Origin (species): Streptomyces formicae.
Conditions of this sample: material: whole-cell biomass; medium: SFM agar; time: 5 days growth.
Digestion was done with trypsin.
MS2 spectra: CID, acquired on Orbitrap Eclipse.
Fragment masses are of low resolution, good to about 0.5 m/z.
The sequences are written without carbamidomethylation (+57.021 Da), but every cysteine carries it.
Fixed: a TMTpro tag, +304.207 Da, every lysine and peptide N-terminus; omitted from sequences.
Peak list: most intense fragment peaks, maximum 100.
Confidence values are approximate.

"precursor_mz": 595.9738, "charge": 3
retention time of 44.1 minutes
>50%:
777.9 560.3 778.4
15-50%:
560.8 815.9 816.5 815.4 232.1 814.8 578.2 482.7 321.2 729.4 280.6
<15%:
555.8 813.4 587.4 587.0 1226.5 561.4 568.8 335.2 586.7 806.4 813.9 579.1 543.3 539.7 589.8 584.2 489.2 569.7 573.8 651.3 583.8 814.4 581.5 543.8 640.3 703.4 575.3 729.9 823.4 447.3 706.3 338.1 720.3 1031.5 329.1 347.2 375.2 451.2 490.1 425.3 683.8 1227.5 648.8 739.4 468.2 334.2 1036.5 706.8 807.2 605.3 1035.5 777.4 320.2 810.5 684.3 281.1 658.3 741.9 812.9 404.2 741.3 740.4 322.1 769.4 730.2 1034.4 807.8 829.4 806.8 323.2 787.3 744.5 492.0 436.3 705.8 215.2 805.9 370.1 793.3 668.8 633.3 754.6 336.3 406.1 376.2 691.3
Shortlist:
1) YTAVATAEN(+0.98)GRDGR (confidence 0.99)
Formula: C68[13C]7H121N21[15N]2O27
Interpreted peaks: 232.1 y2, 280.6 y5 2+, 347.2 y3, 468.2 b1, 482.7 b7-H2O 2+, 543.3 y5-NH3, 560.3 y5, 640.3 b3, 739.4 b4, 777.9 b12 2+, 806.4 b13 2+, 810.5 b5, 1226.5 b9, 1227.5 b9 isotope